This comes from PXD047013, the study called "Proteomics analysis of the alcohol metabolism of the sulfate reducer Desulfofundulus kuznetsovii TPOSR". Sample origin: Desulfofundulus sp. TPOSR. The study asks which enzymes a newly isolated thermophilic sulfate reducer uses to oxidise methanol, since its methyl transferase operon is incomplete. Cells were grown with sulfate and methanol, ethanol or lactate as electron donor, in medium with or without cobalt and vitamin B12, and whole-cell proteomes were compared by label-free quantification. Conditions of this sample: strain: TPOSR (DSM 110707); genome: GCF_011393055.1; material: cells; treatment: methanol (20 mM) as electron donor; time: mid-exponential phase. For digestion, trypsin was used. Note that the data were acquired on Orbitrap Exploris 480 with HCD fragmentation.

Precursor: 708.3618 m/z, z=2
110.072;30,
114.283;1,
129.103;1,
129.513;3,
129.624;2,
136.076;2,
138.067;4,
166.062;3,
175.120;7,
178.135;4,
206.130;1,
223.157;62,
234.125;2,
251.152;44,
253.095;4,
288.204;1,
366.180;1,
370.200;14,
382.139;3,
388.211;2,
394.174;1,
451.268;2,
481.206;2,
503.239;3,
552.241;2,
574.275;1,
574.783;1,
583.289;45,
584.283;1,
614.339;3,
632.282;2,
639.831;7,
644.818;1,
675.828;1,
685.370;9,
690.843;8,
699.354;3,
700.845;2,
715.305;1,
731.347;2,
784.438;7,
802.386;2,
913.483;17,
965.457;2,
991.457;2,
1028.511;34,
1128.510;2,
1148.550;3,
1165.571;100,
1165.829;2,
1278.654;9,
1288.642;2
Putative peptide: HIHDEVAYYIR
Chance of being right: 75%
Other candidates: HLHDEVAYYIR (prob. 20%)
Leucine and isoleucine cannot be told apart here.
Fragment ions for the leading candidate:
- y_1+ +R, 175.120
- y_2+ +I, 288.204
- y_3+ +Y, 451.268
- y_5+ +AY, 685.370
- y_6+ +V, 784.438
- y_7+ +E, 913.483
- y_8+ +D, 1028.511
- y_9+ +H, 1165.571
- y_9++, 583.289
- y_10+ +I, 1278.654
- y_10++, 639.831
- b_2+ +HI, 251.152
- b_3+ +H, 388.211
- b_4+ +D, 503.239
- b_5+ +E, 632.282
- b_6+ +V, 731.347
- b_6++, 366.180
- b_7+ +A, 802.386
- b_8+ +Y, 965.457
- b_9+ +Y, 1128.510
- y_9-NH3+, 1148.550
- b_3-H2O+, 370.200
- a_2+, 223.157
- precursor-H2O++, 699.354
- internal HD, 253.095
- internal HDE, 382.139
- internal HDEV, 481.206
- H immonium, 110.072
- Y immonium, 136.076